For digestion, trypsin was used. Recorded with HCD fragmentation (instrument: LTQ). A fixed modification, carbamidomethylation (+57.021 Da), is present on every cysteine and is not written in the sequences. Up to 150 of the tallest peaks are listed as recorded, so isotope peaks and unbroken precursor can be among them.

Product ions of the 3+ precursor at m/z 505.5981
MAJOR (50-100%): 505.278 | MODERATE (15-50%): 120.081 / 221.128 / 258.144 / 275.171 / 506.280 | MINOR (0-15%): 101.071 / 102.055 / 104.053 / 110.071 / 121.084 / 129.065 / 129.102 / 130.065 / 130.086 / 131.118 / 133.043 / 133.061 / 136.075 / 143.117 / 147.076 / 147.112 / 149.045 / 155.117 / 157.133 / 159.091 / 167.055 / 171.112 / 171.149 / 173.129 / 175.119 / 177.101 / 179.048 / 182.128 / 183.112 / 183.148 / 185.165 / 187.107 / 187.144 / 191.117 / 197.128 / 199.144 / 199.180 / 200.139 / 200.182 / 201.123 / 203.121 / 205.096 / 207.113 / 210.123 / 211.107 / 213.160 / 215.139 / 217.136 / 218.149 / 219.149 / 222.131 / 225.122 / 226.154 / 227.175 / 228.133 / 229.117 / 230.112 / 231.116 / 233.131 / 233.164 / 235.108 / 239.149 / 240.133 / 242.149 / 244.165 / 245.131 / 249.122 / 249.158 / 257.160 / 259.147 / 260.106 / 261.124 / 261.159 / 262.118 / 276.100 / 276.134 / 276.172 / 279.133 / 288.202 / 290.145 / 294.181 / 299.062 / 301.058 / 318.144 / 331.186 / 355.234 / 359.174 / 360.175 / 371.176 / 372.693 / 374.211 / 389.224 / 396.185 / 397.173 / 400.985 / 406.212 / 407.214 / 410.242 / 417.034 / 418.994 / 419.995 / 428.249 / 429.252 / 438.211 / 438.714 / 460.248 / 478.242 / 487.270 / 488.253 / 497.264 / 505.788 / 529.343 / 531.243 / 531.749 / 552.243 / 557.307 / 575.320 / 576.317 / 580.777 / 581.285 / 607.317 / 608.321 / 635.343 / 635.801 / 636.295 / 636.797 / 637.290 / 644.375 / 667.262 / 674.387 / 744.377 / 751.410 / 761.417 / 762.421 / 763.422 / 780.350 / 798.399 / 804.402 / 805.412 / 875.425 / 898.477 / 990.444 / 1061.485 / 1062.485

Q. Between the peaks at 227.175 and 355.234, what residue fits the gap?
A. Gap of 128.059 observed, consistent with residue mass 128.059 for glutamine (Q).

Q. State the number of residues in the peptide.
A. 14 residues in total.

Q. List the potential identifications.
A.
- ILQVADMHFANGAK, 99%

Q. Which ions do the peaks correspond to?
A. 101.07 [immonium Q], 104.05 [immonium M], 110.07 [immonium H], 120.08 [immonium F], 121.08 [immonium F 13C], 129.10 [y1-H2O], 130.09 [y1-NH3], 147.11 [y1], 199.18 [a2], 200.14 [y2-H2O], 200.18 [a2 13C], 201.12 [y2-NH3], 218.15 [y2], 227.18 [b2], 257.16 [y3-H2O], 258.14 [y3-NH3], 259.15 [y3-NH3 13C], 275.17 [y3], 276.17 [y3 13C], 355.23 [b3], 372.69 [y7^2], 438.21 [y8^2], 438.71 [y8^2 13C], 460.25 [y5], 531.24 [y10^2], 531.75 [y10^2 13C], 580.78 [y11^2], 607.32 [y6], 608.32 [y6 13C], 635.80 [y12-H2O^2], 636.30 [y12-NH3^2], 636.80 [y12-NH3^2 13C], 744.38 [y7], 875.43 [y8], 990.44 [y9], 1061.49 [y10], 1062.49 [y10 13C]